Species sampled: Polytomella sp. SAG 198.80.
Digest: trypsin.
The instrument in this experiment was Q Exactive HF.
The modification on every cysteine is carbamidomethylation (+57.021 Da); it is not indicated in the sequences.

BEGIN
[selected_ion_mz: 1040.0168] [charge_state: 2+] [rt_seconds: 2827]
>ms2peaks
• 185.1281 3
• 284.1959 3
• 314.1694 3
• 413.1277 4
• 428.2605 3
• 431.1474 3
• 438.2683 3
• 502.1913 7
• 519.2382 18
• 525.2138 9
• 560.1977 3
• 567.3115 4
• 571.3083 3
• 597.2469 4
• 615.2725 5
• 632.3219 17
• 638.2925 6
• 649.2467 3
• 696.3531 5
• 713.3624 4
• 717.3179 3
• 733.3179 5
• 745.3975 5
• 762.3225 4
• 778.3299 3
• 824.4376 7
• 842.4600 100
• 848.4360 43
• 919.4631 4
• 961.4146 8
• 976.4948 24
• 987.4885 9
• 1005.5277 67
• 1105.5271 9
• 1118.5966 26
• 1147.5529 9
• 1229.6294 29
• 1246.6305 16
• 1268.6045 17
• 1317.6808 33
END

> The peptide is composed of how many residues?
It has 18 residues.

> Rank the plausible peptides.
IAEEGDFAQIYPLLNEEK
How sure: firm

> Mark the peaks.
- 185.1281: b2
- 314.1694: b3
- 438.2683: int. PLLN
- 519.2382: y4
- 567.3115: int. PLLNE
- 597.2469: b6-H2O
- 615.2725: b6
- 632.3219: y5
- 696.3531: int. PLLNEE
- 745.3975: y6
- 762.3225: b7
- 824.4376: y7-H2O
- 842.4600: y7
- 961.4146: b9
- 1005.5277: y8
- 1118.5966: y9
- 1229.6294: y10-NH3
- 1317.6808: y11